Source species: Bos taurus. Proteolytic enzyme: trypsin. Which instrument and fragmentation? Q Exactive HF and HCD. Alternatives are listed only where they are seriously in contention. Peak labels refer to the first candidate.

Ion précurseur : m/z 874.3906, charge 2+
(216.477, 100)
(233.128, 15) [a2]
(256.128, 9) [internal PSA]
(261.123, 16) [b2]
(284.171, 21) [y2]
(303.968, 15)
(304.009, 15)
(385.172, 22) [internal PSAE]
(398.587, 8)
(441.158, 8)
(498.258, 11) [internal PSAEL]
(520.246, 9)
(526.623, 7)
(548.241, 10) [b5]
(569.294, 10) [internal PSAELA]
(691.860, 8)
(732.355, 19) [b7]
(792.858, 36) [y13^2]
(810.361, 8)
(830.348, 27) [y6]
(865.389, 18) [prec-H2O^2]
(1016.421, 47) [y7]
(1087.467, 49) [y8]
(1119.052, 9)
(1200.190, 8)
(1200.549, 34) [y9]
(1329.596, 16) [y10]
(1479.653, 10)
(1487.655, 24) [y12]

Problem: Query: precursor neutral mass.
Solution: Taking the proton mass 1.00728 off the m/z and then multiplying by 2 gives 1746.767 Da.

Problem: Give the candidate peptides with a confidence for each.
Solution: YPSAELAWC(cam)QEEHK (confidence 0.99)

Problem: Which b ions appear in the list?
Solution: b2, b5 and b7.

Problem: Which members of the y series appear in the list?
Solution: y2, y6, y7, y8, y9, y10, y12 and y13.